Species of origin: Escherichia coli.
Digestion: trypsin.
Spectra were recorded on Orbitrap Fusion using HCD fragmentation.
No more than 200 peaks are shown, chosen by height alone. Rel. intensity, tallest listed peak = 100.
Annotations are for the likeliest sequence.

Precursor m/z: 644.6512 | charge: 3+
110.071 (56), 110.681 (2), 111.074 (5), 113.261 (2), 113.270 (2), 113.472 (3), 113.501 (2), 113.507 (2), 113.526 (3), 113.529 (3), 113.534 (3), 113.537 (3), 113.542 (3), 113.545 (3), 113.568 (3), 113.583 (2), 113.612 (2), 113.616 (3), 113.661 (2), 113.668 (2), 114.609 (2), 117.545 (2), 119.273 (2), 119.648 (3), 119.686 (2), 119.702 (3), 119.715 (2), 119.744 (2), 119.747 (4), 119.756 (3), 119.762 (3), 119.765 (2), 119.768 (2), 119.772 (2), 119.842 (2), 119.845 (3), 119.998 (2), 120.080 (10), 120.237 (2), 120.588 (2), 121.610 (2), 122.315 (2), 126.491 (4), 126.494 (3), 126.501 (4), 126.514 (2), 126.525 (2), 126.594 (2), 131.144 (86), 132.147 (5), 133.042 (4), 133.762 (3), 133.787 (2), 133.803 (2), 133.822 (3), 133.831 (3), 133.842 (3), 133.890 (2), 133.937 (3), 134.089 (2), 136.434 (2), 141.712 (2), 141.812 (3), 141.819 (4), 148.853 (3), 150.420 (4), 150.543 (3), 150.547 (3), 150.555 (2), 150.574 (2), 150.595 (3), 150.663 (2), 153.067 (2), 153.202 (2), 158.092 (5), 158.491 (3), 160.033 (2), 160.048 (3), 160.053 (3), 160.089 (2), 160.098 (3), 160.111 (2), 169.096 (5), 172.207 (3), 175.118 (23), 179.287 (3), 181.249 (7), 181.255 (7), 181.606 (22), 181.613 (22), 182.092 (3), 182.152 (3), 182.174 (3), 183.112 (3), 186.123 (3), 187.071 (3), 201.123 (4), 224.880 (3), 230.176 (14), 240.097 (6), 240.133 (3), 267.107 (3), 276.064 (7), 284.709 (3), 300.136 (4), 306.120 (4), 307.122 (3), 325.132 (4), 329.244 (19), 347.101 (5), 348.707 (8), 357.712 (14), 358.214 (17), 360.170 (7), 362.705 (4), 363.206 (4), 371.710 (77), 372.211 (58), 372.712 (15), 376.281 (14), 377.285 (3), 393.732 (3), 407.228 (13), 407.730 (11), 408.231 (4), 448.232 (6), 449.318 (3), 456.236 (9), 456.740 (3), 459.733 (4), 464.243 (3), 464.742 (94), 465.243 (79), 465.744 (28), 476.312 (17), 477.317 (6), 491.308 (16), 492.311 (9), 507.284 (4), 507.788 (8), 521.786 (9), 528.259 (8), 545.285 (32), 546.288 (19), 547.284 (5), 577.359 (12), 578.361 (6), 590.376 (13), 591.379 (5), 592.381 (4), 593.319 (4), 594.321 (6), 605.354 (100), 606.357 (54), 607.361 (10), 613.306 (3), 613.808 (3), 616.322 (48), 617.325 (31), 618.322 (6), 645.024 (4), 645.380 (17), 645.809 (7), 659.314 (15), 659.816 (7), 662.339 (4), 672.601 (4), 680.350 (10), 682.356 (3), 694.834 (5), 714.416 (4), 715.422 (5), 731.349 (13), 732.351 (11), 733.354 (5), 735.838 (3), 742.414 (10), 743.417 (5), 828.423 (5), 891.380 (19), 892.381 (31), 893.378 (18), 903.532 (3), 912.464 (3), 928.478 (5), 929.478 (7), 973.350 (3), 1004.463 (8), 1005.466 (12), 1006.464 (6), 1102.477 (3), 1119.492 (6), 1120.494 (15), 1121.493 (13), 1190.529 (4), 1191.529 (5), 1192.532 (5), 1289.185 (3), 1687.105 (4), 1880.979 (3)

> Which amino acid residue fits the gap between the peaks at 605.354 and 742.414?
The two peaks differ by 137.060; this matches histidine (H), residue mass 137.059.

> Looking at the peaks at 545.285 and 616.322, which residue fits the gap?
The residue mass of alanine (A) is 71.037, which matches the gap of 71.037.

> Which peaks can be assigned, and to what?
y(1) (175.118); y(4) (448.232); y(5) (545.285); y(6) (616.322); y(7) (731.349); y(8) (891.380); y(9) (1004.463); y(10) (1119.492); y(11) (1190.529); b(1) (329.244); b(2) (476.312); b(3) (605.354); b(4) (742.414); b(4)^2+ (371.710); b(5)^2+ (407.228); b(6) (928.478); b(6)^2+ (464.742); y(1)-NH3 (158.092); y(3)-NH3 (360.170); y(5)-NH3 (528.259); y(10)-NH3 (1102.477); b(4)-H2O^2+ (362.705); a(3) (577.359); a(4) (714.416); int(AP) (169.096); int(AD) (187.071); int(APA) (240.133); int(EH) (267.107); int(C[+57.0215]D) (276.064); int(PAM) (300.136); int(C[+57.0215]DA) (347.101); immonium H (110.071); immonium F (120.080); immonium C(cam) (133.042); tag reporter (131.144); immonium H M+1 (111.074); tag reporter M+1 (132.147); b(4)-H2O^2+ M+1 (363.206); b(4)^2+ M+1 (372.211); b(4)^2+ M+2 (372.712); b(5)^2+ M+1 (407.730); b(5)^2+ M+2 (408.231); b(6)^2+ M+1 (465.243); b(6)^2+ M+2 (465.744); b(2) M+1 (477.317); y(5) M+1 (546.288); a(3) M+1 (578.361); b(3) M+1 (606.357); b(3) M+2 (607.361); y(6) M+1 (617.325); y(7) M+1 (732.351); y(7) M+2 (733.354); b(4) M+1 (743.417)

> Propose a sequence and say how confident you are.
[+229.1629]-VFEHADIC[+57.0215]DAPAMAR
Assignment confidence: confident, 99%
Alternative assignments: none found

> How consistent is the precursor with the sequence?
theoretical_mz=644.6484; error=+4.4 ppm.

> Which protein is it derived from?
dTDP-glucose 4,6-dehydratase 1 (rfbB, P37759), residues 53 to 67.

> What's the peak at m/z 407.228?
m/z 407.228 is identified as b(5)^2+, representing the first 5 residues (VFEHA), charge 2+.